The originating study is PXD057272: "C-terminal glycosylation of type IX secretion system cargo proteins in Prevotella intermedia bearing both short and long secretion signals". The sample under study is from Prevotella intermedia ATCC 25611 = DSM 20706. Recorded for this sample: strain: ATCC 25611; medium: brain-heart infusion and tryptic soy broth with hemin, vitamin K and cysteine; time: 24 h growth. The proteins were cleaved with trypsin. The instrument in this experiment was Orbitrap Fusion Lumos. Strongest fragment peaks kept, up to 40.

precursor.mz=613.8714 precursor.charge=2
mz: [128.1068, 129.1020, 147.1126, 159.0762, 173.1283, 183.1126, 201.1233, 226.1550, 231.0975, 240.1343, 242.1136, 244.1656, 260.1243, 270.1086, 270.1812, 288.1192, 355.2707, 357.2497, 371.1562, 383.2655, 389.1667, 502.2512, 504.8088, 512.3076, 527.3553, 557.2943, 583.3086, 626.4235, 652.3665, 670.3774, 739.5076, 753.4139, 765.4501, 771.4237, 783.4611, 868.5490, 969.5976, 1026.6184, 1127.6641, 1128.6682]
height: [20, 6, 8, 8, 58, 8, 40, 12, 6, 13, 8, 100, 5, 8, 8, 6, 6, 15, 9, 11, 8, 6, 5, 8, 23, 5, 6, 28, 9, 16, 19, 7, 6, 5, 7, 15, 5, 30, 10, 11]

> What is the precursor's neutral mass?
Result 1225.728 Da; calc: (m/z − 1.00728) × 2.

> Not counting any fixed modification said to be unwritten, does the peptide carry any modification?
No modifications to list.

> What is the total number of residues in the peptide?
12 residues.

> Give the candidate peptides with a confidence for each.
VTGTEIVGLIPK, 0.99

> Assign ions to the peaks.
y1 147.11; y2 244.17; y3 357.25; y5 527.36; y6 626.42; y7 739.51; y8 868.55; y9 969.60; y10 1026.62; y11 1127.66; b2 201.12; y1-H2O 129.10; y2-H2O 226.16; y10-H2O++ 504.81; b2-H2O 183.11; b3-H2O 240.13; b6-H2O 583.31; a2 173.13; int. TG 159.08; int. TE 231.10; int. TGT-H2O 242.11; int. TGT 260.12; int. GTE-H2O 270.11; int. IVG 270.18; int. GTE 288.12; int. IVGL 383.27; int. TGTE 389.17; y11 13C 1128.67